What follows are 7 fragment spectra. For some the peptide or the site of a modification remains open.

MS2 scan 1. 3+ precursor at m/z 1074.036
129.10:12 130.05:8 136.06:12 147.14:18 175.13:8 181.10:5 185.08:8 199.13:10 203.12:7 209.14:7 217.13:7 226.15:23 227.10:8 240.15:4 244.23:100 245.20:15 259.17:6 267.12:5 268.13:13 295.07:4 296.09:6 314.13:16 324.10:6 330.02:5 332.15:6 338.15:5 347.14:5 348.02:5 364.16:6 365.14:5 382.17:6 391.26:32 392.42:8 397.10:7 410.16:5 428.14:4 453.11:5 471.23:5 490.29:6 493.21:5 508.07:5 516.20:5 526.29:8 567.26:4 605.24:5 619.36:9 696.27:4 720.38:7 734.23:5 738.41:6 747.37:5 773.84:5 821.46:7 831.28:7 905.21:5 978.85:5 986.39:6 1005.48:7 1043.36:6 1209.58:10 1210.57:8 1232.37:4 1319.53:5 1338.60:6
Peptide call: DSENS[+79.9663]S[+79.9663]EEEFFDAHEGFS[+79.9663]DSDEVFPK, probability 50% / DS[+79.9663]ENS[+79.9663]SEEEFFDAHEGFS[+79.9663]DSDEVFPK, probability 20% / DS[+79.9663]ENSS[+79.9663]EEEFFDAHEGFS[+79.9663]DSDEVFPK, probability 20%
Fragment matches (best match):
129.10 → y1-H2O
147.14 → y1
175.13 → a2
185.08 → b2-H2O
203.12 → b2
226.15 → y2-H2O
244.23 → y2
314.13 → b3-H2O
332.15 → b3
391.26 → y3
392.42 → y3 iso1
428.14 → b4-H2O
490.29 → y4
605.24 → y11-H3PO4^2+
619.36 → y5
738.41 → y13-H3PO4^2+
773.84 → y14-H3PO4^2+
821.46 → y7
1005.48 → y9-H3PO4
1209.58 → y11-H3PO4
1210.57 → y11-H3PO4 iso1
1338.60 → y12-H3PO4

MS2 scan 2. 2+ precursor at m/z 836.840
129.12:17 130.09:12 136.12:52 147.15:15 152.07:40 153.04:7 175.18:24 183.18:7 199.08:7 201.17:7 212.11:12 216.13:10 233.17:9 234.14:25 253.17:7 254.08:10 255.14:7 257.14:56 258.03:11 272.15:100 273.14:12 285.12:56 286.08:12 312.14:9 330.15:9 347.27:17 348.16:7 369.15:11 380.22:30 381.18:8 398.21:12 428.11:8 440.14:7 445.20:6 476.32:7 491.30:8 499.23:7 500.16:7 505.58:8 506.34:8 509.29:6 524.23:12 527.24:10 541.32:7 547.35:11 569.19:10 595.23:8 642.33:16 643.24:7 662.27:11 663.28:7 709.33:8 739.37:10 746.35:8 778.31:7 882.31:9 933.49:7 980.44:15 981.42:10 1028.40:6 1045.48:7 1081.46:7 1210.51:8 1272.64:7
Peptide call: HFLEDS[+79.9663]SDDAELSK, probability 65% / HFLEDSS[+79.9663]DDAELSK, probability 30%
Fragment matches (best match):
129.12 → y1-H2O
147.15 → y1
216.13 → y2-H2O
234.14 → y2
257.14 → a2
285.12 → b2
330.15 → y3-NH3
347.27 → y3
380.22 → b3-H2O
398.21 → b3
476.32 → y4
499.23 → a4
509.29 → b4-H2O
527.24 → b4
547.35 → y5
642.33 → b5
643.24 → b5 iso1
662.27 → y6
933.49 → y9-H3PO4
1028.40 → b9-H3PO4

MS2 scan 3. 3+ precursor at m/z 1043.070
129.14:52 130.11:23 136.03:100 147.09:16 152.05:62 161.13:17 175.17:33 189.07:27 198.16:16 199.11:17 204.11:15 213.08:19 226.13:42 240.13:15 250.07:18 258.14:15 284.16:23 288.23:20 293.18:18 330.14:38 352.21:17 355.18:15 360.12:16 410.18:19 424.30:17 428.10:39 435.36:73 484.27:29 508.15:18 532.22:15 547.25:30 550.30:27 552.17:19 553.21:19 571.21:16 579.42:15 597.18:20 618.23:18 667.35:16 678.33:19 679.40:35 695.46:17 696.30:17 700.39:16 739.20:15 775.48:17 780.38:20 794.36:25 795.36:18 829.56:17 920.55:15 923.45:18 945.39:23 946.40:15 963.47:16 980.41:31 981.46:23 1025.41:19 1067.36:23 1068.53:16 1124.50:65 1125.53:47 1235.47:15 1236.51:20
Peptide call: TSIGS[+79.9663]SSS[+79.9663]EEYKQEDSQGSGEDEDFIR, probability 15% / TSIGS[+79.9663]SS[+79.9663]SEEYKQEDSQGSGEDEDFIR, probability 15% / TSIGS[+79.9663]S[+79.9663]SSEEYKQEDSQGSGEDEDFIR, probability 10% / TSIGSS[+79.9663]SS[+79.9663]EEYKQEDSQGSGEDEDFIR, probability 10% / something unlisted, probability 50%
Fragment matches (best match):
136.03 → imm(Y)
161.13 → a2
175.17 → y1
189.07 → b2
284.16 → b3-H2O
288.23 → y2
435.36 → y3
508.15 → b5-H2O
550.30 → y4
679.40 → y5
794.36 → y6
920.55 → y16^2+
923.45 → y7
963.47 → y8-NH3
980.41 → y8
981.46 → y8 iso1
1025.41 → b19-H3PO4^2+
1067.36 → y9
1068.53 → y9 iso1
1124.50 → y10
1125.53 → y10 iso1

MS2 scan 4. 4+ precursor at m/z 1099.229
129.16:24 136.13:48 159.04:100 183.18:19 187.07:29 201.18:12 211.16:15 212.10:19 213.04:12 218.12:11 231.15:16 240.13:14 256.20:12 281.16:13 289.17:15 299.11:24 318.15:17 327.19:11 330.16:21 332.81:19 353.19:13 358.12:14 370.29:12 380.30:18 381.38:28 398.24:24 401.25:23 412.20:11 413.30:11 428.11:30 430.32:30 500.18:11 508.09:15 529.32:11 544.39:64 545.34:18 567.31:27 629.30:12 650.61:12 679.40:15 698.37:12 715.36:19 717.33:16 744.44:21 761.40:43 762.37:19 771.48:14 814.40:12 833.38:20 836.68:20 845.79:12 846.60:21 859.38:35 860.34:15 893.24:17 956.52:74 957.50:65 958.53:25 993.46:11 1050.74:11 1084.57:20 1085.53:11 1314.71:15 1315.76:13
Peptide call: no reliable match

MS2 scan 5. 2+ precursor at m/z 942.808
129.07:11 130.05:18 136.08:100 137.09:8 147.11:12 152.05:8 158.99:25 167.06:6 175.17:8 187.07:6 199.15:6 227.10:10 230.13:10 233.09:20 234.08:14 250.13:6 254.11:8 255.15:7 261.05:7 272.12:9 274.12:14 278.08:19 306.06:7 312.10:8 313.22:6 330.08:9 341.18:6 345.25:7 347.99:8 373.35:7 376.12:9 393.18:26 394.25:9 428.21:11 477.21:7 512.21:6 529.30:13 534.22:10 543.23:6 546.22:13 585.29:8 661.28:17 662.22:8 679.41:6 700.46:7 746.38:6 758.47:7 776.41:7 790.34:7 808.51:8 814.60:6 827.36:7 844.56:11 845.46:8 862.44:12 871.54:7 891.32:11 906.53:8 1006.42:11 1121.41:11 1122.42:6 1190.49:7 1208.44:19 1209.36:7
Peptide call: YNDWSDDDDDS[+79.9663]NESK, probability 98%
Matched intensity: 37%
Bonds covered: 4 of 14
Residues the ladder does not order: Y1-N2, W4-S11, N12-S14
Fragment matches:
129.07 → y1-H2O
130.05 → y1-NH3
147.11 → y1
158.99 → imm(W)
250.13 → a2
261.05 → b2-NH3
278.08 → b2
345.25 → y3-H2O
376.12 → b3-NH3
393.18 → b3
394.25 → b3 iso1
477.21 → y4
546.22 → y5-H3PO4
661.28 → y6-H3PO4
662.22 → y6-H3PO4 iso1
776.41 → y7-H3PO4
891.32 → y8-H3PO4
1006.42 → y9-H3PO4
1121.41 → y10-H3PO4
1122.42 → y10-H3PO4 iso1
1208.44 → y11-H3PO4
1209.36 → y11-H3PO4 iso1

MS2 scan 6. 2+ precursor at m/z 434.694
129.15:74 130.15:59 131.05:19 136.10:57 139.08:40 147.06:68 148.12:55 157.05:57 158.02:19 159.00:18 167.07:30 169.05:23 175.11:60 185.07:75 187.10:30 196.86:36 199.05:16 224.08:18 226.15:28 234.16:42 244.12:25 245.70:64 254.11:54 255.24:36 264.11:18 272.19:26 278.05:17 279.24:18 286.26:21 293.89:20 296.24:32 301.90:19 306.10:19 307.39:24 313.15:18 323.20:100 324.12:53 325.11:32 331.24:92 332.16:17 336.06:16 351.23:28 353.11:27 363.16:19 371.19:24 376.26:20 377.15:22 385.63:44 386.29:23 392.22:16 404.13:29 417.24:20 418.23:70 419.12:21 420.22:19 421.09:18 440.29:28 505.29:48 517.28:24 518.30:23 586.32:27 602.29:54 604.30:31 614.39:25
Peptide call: S[+79.9663]PSVSPSK, probability 90% / SPS[+79.9663]VSPSK, probability 5%
Matched intensity: 31%
Bonds covered: 7 of 7
Residues the ladder does not order: none
Fragment matches (best match):
129.15 → y1-H2O
147.06 → y1
167.07 → b2-H3PO4
234.16 → y2
254.11 → b3-H3PO4
313.15 → y3-H2O
331.24 → y3
351.23 → y7^2+
353.11 → b4-H3PO4
385.63 → parent-H3PO4^2+
418.23 → y4
419.12 → y4 iso1
440.29 → b5-H3PO4
517.28 → y5
586.32 → y6-H2O
604.30 → y6

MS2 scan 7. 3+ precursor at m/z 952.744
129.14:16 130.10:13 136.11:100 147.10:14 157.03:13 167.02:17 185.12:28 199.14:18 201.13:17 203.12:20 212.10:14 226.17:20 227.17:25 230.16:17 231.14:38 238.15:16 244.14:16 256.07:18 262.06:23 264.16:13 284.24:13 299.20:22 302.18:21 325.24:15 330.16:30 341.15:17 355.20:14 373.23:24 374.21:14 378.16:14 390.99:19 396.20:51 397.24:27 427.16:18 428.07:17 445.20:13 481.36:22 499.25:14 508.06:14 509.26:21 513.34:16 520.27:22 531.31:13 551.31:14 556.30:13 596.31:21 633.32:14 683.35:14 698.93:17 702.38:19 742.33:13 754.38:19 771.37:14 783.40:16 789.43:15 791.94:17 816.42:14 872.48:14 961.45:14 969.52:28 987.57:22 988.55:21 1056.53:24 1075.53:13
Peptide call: TEATQGLDYVPSAGTIS[+79.9663]PTSS[+79.9663]LEEDK, probability 45% / TEATQGLDYVPSAGTIS[+79.9663]PTS[+79.9663]SLEEDK, probability 15% / TEATQGLDYVPSAGT[+79.9663]ISPTSS[+79.9663]LEEDK, probability 10% / TEATQGLDYVPS[+79.9663]AGTISPTSS[+79.9663]LEEDK, probability 5% / something unlisted, probability 25%
Fragment matches (best match):
129.14 → y1-H2O
136.11 → imm(Y)
147.10 → y1
203.12 → a2
231.14 → b2
244.14 → y2-H2O
262.06 → y2
284.24 → b3-H2O
302.18 → b3
373.23 → y3-H2O
513.34 → b5-H2O
520.27 → y4
531.31 → b5
633.32 → y5
683.35 → b7-H2O or y11^2+
702.38 → y6-H3PO4
816.42 → b8
961.45 → b9-H2O
987.57 → y9-H3PO4

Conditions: In terms of species, the sample is from Mus musculus. Instrument | Orbitrap Fusion Lumos. The fragment scans are low resolution (about ±0.5 m/z).